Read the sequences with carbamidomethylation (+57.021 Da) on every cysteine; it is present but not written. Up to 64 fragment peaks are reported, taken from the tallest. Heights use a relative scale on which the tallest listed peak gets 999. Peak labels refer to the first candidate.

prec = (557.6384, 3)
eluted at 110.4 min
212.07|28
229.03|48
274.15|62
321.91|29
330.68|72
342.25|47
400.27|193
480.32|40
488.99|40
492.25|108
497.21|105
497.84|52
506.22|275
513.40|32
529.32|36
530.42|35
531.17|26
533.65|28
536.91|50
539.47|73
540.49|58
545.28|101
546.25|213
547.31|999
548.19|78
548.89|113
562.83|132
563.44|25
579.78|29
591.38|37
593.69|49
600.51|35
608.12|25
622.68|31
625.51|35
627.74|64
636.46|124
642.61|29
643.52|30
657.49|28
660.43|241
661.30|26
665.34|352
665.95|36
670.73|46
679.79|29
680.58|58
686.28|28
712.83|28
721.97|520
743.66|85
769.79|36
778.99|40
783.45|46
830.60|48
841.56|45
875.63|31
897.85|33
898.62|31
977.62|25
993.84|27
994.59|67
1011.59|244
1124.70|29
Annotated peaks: y3 +SQR[Label:13C(6)15N(4)] = 400.27, y4 +F = 547.31, y5 +I = 660.43, y7 +GL = 830.60, y8 +F = 977.62, y10++ +K[Label:13C(6)15N(2)]T = 608.12, y11++ +D = 665.34, y12++ +I = 721.97, y13++ +N = 778.99, b3 +NNI = 342.25, b7 = 841.56, b9 +GL = 1011.59, b9++ = 506.22, b10 +I = 1124.70, b10++ = 562.83, b11++ +F = 636.46, b13++ +SQ = 743.66, y4-H2O = 529.32, b2-NH3 = 212.07, b9-H2O++ = 497.21, y4 iso1 = 548.19, y5 iso1 = 661.30
Peptide call: NNIDK[Label:13C(6)15N(2)]TFGLIFSQR[Label:13C(6)15N(4)] 99%
Formula: C62[13C]12H117N15[15N]6O22; Share of listed intensity explained: 64%; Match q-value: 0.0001; Protein: Adenylosuccinate lyase (purB, Q99SX9); Location: 343-356; Taxon: Staphylococcus aureus; Neutral mass: 1669.893 Da

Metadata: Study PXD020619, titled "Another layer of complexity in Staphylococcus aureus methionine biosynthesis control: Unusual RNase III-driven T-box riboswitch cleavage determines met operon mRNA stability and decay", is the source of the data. Material from Staphylococcus aureus subsp. aureus str. Newman was analysed. Peptides were generated by digestion with trypsin. The data were collected using CID fragmentation. Low-resolution MS/MS; allow 0.5 m/z on fragment masses.